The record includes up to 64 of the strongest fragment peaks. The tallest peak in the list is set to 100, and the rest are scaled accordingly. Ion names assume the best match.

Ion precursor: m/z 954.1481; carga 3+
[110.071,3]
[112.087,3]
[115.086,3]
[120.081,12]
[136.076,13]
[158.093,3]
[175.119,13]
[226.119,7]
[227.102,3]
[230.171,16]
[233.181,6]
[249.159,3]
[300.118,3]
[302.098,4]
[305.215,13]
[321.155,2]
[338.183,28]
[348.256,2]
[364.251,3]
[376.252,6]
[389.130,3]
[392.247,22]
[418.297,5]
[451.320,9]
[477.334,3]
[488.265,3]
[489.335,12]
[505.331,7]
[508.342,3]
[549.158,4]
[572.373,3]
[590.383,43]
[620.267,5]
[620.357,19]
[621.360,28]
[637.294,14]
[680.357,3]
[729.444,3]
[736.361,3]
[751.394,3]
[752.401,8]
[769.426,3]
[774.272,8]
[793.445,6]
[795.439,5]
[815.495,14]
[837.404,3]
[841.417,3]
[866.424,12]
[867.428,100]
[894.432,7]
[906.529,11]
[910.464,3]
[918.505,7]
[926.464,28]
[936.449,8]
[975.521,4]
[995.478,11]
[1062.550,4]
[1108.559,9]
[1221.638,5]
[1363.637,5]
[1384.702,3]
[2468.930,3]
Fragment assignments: 175.119 = y1+ +R | 338.183 = y2+ +Y | 637.294 = y5+ +PSD | 736.361 = y6+ +V | 837.404 = y7+ +T | 894.432 = y8+ +G | 995.478 = y9+ +T | 1108.559 = y10+ +L | 1221.638 = y11+ +I | 1384.702 = y12+ +Y | 376.252 = b1+ +(tmtpro)-A | 489.335 = b2+ +L | 590.383 = b3+ +T | 815.495 = b5+ +PQ | 918.505 = b6+ +C | 975.521 = b7+ +G | 1062.550 = b8+ +S | 1363.637 = b11+ +GED | 158.093 = y1-NH3+ | 321.155 = y2-NH3+ | 620.267 = y5-NH3+ | 572.373 = b3-H2O+ | 348.256 = a1+ | 300.118 = PSD internal | 302.098 = GED internal | 389.130 = SGED internal | 112.087 = imm R-NH3 | 136.076 = imm Y | 305.215 = cleaved tag
Hits:
1. (tmtpro)-ALTPQCGSGEDLYILTGTVPSDYR | secure
PTMs: a TMTpro tag on the N-terminus
Mass error: -2.1 ppm
Share of listed intensity explained: 40%
Cleavages seen: 18 of 23
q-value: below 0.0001
Protein's organism: Homo sapiens
Stretches of unproven order: P4-Q5, G9-D11, P20-D22

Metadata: The sample derives from Homo sapiens. Sample conditions: strain: LNCaP; material: nuclear lysate. Protease for the digest: trypsin. Instrument: Orbitrap Exploris 480 (fragmentation by HCD).